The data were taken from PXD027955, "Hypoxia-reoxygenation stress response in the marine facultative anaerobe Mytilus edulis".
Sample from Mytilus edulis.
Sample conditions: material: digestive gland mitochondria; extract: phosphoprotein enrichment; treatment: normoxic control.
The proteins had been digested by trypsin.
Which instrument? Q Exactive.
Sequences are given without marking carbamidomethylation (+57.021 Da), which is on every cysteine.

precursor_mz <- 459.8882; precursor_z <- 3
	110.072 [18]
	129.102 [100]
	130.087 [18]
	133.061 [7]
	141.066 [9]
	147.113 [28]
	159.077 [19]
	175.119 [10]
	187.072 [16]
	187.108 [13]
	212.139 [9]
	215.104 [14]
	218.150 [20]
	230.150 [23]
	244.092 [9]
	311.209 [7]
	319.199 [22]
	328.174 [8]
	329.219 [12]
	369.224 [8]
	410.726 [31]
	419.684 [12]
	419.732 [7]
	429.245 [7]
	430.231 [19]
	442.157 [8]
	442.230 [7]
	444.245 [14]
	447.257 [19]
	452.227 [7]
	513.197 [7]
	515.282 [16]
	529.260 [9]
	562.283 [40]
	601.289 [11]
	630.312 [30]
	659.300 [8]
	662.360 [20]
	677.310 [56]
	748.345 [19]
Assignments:
147.11 → y1 +K
218.15 → y2 +A
319.20 → y3 +T
447.26 → y4 +Q
562.28 → y5 +D
677.31 → y6 +N(+0.98)
748.35 → y7 +A
230.15 → b2 +TK
329.22 → b3 +V
444.25 → b4 +D
515.28 → b5 +A
630.31 → b6 +D
129.10 → y1-H2O
130.09 → y1-NH3
429.25 → y4-H2O
430.23 → y4-NH3
659.30 → y6-H2O
212.14 → b2-H2O
311.21 → b3-H2O
159.08 → DA-CO internal
187.07 → DA internal
187.11 → VD-CO internal
215.10 → VD internal
244.09 → DQ internal
First choice: TKVDADAN(+0.98)DQTAK
Match confidence: 99%
Mods: deamidation on N8 | Chemical formula: C55H92N16O25 | Cleavages seen: 11 of 12 | Precursor neutral mass: 1376.643 Da | Stretches of unproven order: T1-K2